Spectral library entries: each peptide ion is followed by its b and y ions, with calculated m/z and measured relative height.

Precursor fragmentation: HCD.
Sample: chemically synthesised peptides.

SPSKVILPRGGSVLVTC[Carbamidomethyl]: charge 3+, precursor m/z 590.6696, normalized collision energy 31
179.05 / 84 (y1)
185.09 / 7 (b2)
272.12 / 3 (b3)
280.10 / 100 (y2)
379.16 / 3 (y3)
400.22 / 9 (b4)
499.29 / 14 (b5)
590.35 / 9 (b12^2)
612.37 / 6 (b6)
639.88 / 32 (b13^2)
696.42 / 57 (b14^2)
725.46 / 6 (b7)
745.96 / 30 (b15^2)
796.48 / 8 (b16^2)
1278.75 / 3 (b13)
1391.84 / 4 (b14)

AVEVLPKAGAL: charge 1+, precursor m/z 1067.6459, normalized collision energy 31
171.11 / 9 (b2)
300.16 / 35 (b3)
331.20 / 2 (y4)
399.22 / 38 (b4)
459.29 / 4 (y5)
512.31 / 10 (b5)
556.35 / 100 (y6)
609.36 / 1 (b6)
669.43 / 13 (y7)
737.46 / 1 (b7)
768.50 / 4 (y8)
808.49 / 16 (b8)
865.51 / 4 (b9)
897.54 / 1 (y9)
936.55 / 5 (b10)

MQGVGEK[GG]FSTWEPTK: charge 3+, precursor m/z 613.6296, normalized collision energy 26
147.11 / 5 (y1)
248.16 / 2 (y2)
260.11 / 43 (b2)
317.13 / 12 (b3)
330.67 / 1 (y5^2)
345.21 / 41 (y3)
381.20 / 2 (y6^2)
416.20 / 9 (b4)
422.70 / 3 (b7^2)
424.71 / 2 (y7^2)
473.22 / 2 (b5)
474.26 / 11 (y4)
496.24 / 2 (b8^2)
498.25 / 2 (y8^2)
539.75 / 3 (b9^2)
590.28 / 2 (b10^2)
602.26 / 13 (b6)
619.31 / 18 (y9^2)
660.34 / 22 (y5)
683.84 / 4 (y10^2)
712.35 / 34 (y11^2)
761.38 / 29 (y6)
761.88 / 12 (y12^2)
790.39 / 100 (y13^2)
844.40 / 5 (b7)
846.89 / 3 (b14^2)
848.41 / 60 (y7)
854.42 / 17 (y14^2)
991.47 / 3 (b8)
995.48 / 36 (y8)
1179.55 / 1 (b10)
1237.62 / 6 (y9)
1423.69 / 3 (y11)

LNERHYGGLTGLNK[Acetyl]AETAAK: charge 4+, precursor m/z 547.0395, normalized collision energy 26
147.11 / 10 (y1)
218.15 / 9 (y2)
228.13 / 2 (b2)
289.19 / 7 (y3)
295.66 / 1 (y6^2)
325.67 / 1 (b5^2)
380.71 / 14 (y7^2)
390.23 / 24 (y4)
407.20 / 2 (b6^2)
437.74 / 19 (y8^2)
464.23 / 4 (b8^2)
494.28 / 1 (y9^2)
513.28 / 1 (b4)
519.28 / 67 (y5)
520.77 / 11 (b9^2)
532.61 / 76 (b14^3)
556.29 / 5 (b15^3)
571.29 / 12 (b10^2)
590.31 / 91 (y6)
599.80 / 100 (b11^2)
650.34 / 6 (b5)
656.34 / 50 (b12^2)
691.36 / 3 (y19^3)
713.37 / 73 (b13^2)
760.42 / 24 (y7)
798.42 / 21 (b14^2)
813.40 / 4 (b6)
833.94 / 4 (b15^2)
874.46 / 15 (y8)
898.46 / 1 (b16^2)
927.44 / 2 (b8)
1040.53 / 4 (b9)
1198.60 / 2 (b11)

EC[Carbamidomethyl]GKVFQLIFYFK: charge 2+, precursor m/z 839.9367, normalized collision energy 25
147.11 / 29 (y1)
290.08 / 29 (b2)
294.18 / 57 (y2)
457.24 / 43 (y3)
475.20 / 14 (b4)
574.27 / 43 (b5)
604.31 / 57 (y4)
611.82 / 14 (b10^2)
695.40 / 57 (y11^2)
717.40 / 29 (y5)
721.33 / 14 (b6)
775.42 / 57 (y12^2)
958.54 / 29 (y7)
962.48 / 14 (b8)
1075.56 / 29 (b9)
1105.61 / 100 (y8)
1204.68 / 86 (y9)
1222.63 / 29 (b10)
1385.69 / 14 (b11)
1389.79 / 29 (y11)

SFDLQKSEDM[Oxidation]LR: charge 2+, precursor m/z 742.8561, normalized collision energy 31
175.12 / 19 (y1)
235.11 / 19 (b2)
288.20 / 3 (y2)
350.13 / 100 (b3)
435.24 / 25 (y3)
447.72 / 6 (y7^2)
463.22 / 22 (b4)
550.27 / 9 (y4)
568.29 / 16 (y9^2)
591.28 / 9 (b5)
625.81 / 19 (y10^2)
679.31 / 9 (y5)
766.34 / 56 (y6)
806.40 / 6 (b7)
894.43 / 44 (y7)
1022.49 / 22 (y8)
1050.47 / 9 (b9)
1135.58 / 6 (y9)
1250.60 / 9 (y10)

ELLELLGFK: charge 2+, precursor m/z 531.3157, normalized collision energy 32
147.11 / 17 (y1)
243.13 / 70 (b2)
294.18 / 13 (y2)
351.20 / 61 (y3)
356.22 / 14 (b3)
410.25 / 10 (y7^2)
464.29 / 48 (y4)
485.26 / 2 (b4)
577.37 / 78 (y5)
706.41 / 100 (y6)
819.50 / 90 (y7)
932.58 / 5 (y8)

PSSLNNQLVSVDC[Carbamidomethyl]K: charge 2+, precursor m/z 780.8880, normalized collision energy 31
147.11 / 12 (y1)
185.09 / 20 (b2)
272.12 / 23 (b3)
307.14 / 78 (y2)
385.21 / 6 (b4)
422.17 / 45 (y3)
499.25 / 11 (b5)
521.24 / 17 (y4)
608.27 / 100 (y5)
613.29 / 9 (b6)
707.34 / 53 (y6)
741.35 / 15 (b7)
820.42 / 39 (y7)
854.44 / 13 (b8)
948.48 / 16 (y8)
953.51 / 12 (b9)
1062.52 / 24 (y9)
1176.57 / 33 (y10)
1254.63 / 6 (b12)
1289.65 / 11 (y11)
1376.68 / 12 (y12)
1463.72 / 9 (y13)